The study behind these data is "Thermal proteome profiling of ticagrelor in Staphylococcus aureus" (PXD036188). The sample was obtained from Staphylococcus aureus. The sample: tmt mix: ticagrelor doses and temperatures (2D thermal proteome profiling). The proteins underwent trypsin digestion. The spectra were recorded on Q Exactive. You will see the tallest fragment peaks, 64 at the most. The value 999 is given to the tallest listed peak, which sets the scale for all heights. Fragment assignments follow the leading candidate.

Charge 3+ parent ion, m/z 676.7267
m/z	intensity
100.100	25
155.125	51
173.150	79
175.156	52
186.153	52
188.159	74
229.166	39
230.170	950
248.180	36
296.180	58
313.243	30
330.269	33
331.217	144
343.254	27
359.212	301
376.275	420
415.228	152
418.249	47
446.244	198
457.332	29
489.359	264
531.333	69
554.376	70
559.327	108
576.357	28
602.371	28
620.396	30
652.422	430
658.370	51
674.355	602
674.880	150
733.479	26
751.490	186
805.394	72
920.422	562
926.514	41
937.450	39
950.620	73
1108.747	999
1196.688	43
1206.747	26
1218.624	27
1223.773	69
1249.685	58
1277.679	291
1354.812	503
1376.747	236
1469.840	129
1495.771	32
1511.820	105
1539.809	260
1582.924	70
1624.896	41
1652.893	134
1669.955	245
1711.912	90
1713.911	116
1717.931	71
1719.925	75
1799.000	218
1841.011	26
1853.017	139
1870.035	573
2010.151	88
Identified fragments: 1108.747 [y_5]; 230.170 [intact tag]; 674.355 [b_4]; 920.422 [b_6]; 1354.812 [y_7]; 652.422 [y_3]; 376.275 [y_1]; 359.212 [b_1]; 1277.679 [b_7]; 489.359 [y_2]; 1539.809 [b_9]; 1669.955 [y_10]; 1376.747 [b_8]; 446.244 [b_2]; 751.490 [y_4]; 331.217 [a_1]; 1652.893 [b_10]; 1469.840 [y_8]; 559.327 [b_3]; 1511.820 [a_9]; 805.394 [b_5]; 1582.924 [y_9]; 1223.773 [y_6]; 531.333 [a_3]; 1249.685 [a_7]; 418.249 [a_2]; 1624.896 [a_10]; 620.396 [K[TMT6plex]VY internal]; 457.332 [K[TMT6plex]V internal]; 733.479 [y_4-H2O]; 1206.747 [y_6-NH3]
Peptide candidates:
  [TMT6plex]-ESIDMDK[TMT6plex]VYLK[TMT6plex] (confidence 0.99)
Modified residues: a TMT 6/10/11-plex tag on the N-terminus, a TMT 6/10/11-plex tag on K7 and a TMT 6/10/11-plex tag on K11; Formula: C83[13C]12H157N16[15N]3O26S; Matched intensity: 74%; Cleavages seen: 10 of 10